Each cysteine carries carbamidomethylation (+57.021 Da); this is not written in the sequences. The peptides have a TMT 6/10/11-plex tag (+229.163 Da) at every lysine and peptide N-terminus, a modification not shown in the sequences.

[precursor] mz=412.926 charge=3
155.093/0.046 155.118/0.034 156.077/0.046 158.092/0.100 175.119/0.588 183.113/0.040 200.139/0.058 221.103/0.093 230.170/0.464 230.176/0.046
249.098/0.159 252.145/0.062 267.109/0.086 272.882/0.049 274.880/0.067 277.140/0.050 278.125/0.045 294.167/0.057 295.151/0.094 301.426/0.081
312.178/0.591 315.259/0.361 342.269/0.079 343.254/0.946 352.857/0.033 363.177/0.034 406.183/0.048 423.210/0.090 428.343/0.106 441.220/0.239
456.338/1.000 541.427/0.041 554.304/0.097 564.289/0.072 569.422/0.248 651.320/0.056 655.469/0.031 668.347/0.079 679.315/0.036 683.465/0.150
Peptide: ILLNIEHR
Conf.: 99%
Close rivals: n/a
Monoisotopic mass: 1235.7553 Da | Explained intensity: 85% | Bond coverage: 7 of 7 | From protein: Serine/threonine-protein kinase mTOR (Mtor, Q9JLN9) | Position in protein: 2259-2266
Assignments:
| m/z | ion |
|---|---|
| 175.119 | y1 |
| 312.178 | y2 |
| 441.220 | y3 |
| 554.304 | y4 |
| 668.347 | y5 |
| 343.254 | b1 |
| 456.338 | b2 |
| 569.422 | b3 |
| 683.465 | b4 |
| 158.092 | y1-NH3 |
| 294.167 | y2-H2O |
| 295.151 | y2-NH3 |
| 423.210 | y3-H2O |
| 651.320 | y5-NH3 |
| 315.259 | a1 |
| 428.343 | a2 |
| 541.427 | a3 |
| 655.469 | a4 |
| 249.098 | int. EH-H2O |
| 267.109 | int. EH |
| 230.170 | intact tag |

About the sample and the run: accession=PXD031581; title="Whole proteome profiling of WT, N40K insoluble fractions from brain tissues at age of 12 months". Source organism: Mus musculus. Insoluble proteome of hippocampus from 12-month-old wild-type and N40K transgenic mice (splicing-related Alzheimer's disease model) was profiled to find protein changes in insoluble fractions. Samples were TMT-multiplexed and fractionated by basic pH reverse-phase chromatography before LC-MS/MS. Sample details: run type: fraction series; material: hippocampus; time: 12 months of age; extract: RIPA-insoluble fraction (8 M urea, 2% SDS); tmt mix: wild type and N40K transgenic; fraction: 30. The proteins underwent trypsin digestion. MS2 spectra: HCD, acquired on Q Exactive HF.